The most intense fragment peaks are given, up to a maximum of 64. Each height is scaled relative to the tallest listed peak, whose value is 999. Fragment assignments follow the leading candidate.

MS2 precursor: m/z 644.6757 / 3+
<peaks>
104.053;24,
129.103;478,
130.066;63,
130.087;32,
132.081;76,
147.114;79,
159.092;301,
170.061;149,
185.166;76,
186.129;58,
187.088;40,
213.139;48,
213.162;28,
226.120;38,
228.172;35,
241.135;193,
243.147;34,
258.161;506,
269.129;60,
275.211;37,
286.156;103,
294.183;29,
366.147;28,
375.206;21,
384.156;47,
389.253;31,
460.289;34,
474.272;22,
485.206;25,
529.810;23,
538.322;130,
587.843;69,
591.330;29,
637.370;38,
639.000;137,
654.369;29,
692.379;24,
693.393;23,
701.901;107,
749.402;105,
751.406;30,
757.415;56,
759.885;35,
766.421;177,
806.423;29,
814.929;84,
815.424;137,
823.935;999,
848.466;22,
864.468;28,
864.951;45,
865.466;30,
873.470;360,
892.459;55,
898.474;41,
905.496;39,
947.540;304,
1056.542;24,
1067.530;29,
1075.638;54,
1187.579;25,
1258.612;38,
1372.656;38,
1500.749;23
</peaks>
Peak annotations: y1 = 147.114, y2 = 275.211, y3 = 389.253, y4 = 460.289, y5 = 591.330, y6 = 692.379, y7 = 749.402, y7²⁺ = 375.206, y8 = 848.466, y9 = 905.496, y11²⁺ = 587.843, y13²⁺ = 701.901, y14²⁺ = 766.421, y15²⁺ = 823.935, y16²⁺ = 873.470, b2 = 286.156, y1-H2O = 129.103, y1-NH3 = 130.087, y13-NH3²⁺ = 693.393, y14-H2O²⁺ = 757.415, y15-H2O²⁺ = 814.929, y15-NH3²⁺ = 815.424, y16-H2O²⁺ = 864.468, y16-NH3²⁺ = 864.951, b9-NH3 = 1067.530, a2 = 258.161, parent-NH3³⁺ = 639.000, internal NK = 243.147, imm. M = 104.053, imm. W = 159.092
Match: WVDELDRLGVGTMANKK
Probability correct: 0.99
Modified residues: none
Calculated monoisotopic mass: 1930.9935 Da
Explained intensity: 68%
Bonds covered: 14 of 16
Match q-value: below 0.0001
Protein match: Peptidoglycan-binding protein (C3Y92_01595, A0A4P6HG23)
Observed mass: 1931.005 Da

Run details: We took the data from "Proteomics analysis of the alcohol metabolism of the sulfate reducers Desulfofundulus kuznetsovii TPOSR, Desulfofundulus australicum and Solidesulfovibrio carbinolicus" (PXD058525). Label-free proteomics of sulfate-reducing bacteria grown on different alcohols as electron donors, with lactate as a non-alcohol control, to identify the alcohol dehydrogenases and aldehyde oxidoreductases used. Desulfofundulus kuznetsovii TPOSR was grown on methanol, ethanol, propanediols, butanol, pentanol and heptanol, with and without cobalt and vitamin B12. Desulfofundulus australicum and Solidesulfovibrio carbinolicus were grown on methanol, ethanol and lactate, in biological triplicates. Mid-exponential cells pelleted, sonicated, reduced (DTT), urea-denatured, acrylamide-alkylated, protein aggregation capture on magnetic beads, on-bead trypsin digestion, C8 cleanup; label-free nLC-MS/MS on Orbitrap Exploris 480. Protein digestion was performed with trypsin. Spectra from Orbitrap Exploris 480, fragmentation method HCD.